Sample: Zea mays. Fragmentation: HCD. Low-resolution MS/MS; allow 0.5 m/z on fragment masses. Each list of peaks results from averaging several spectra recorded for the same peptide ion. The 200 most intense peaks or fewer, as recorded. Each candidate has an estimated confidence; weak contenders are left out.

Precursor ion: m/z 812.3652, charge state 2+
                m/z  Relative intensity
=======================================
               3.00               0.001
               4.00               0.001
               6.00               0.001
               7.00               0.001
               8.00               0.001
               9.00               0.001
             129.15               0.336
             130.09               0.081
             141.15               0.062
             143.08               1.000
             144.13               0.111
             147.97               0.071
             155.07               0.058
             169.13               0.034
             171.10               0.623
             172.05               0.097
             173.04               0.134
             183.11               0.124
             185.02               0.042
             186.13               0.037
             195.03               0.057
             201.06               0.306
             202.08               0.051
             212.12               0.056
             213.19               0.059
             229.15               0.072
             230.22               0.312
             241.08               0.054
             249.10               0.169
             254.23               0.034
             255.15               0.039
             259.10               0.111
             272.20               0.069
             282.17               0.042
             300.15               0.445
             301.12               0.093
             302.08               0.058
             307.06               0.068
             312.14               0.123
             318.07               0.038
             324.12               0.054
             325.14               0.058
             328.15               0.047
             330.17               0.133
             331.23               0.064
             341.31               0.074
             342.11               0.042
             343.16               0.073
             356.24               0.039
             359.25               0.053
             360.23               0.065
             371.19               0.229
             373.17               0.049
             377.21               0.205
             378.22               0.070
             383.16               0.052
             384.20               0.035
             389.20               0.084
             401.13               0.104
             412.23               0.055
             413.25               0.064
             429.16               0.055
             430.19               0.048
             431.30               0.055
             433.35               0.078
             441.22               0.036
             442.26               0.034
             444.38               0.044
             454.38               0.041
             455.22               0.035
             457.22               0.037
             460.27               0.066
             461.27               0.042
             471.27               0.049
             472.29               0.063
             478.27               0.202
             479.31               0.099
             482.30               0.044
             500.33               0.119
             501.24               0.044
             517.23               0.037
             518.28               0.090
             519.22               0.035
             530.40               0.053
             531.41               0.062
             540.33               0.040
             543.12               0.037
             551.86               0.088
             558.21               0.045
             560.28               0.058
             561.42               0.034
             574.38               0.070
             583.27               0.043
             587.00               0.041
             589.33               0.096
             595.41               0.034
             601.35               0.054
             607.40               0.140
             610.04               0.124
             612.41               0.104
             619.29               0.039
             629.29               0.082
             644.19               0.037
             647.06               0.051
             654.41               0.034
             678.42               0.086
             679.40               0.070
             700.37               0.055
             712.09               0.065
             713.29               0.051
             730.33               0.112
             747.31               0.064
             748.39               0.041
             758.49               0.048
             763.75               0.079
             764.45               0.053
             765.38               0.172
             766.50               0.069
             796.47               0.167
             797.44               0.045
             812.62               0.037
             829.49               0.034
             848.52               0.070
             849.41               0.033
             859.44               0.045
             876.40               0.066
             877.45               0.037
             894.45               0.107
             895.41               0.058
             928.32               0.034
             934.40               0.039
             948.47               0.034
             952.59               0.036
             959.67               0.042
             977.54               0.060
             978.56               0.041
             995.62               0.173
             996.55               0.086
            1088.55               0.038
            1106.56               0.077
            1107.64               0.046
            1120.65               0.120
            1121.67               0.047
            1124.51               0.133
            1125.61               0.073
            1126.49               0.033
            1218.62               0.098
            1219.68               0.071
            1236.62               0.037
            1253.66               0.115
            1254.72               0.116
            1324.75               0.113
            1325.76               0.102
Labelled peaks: 249.10 y2, 377.21 y3, 478.27 y4, 607.40 y5, 678.42 y6, 765.38 y7, 894.45 y8, 995.62 y9, 1124.51 y10, 1253.66 y11, 171.10 b2, 300.15 b3, 371.19 b4, 500.33 b5, 629.29 b6, 730.33 b7, 859.44 b8, 359.25 y3-H2O, 360.23 y3-NH3, 460.27 y4-H2O, 589.33 y5-H2O, 876.40 y8-H2O, 977.54 y9-H2O, 1106.56 y10-H2O, 282.17 b3-H2O, 482.30 b5-H2O, 928.32 b9-H2O, 143.08 a2, 272.20 a3, 343.16 a4, 472.29 a5, 601.35 a6, 378.22 y3 iso1, 501.24 b5 iso1, 766.50 y7 iso1, 895.41 y8 iso1, 978.56 y9-H2O iso1, 996.55 y9 iso1, 1107.64 y10-H2O iso1, 1125.61 y10 iso1
Suggested sequence: AVEAEETESAETKTE (99%)
Theoretical neutral mass: 1622.7159 Da
Bond coverage: 12 of 14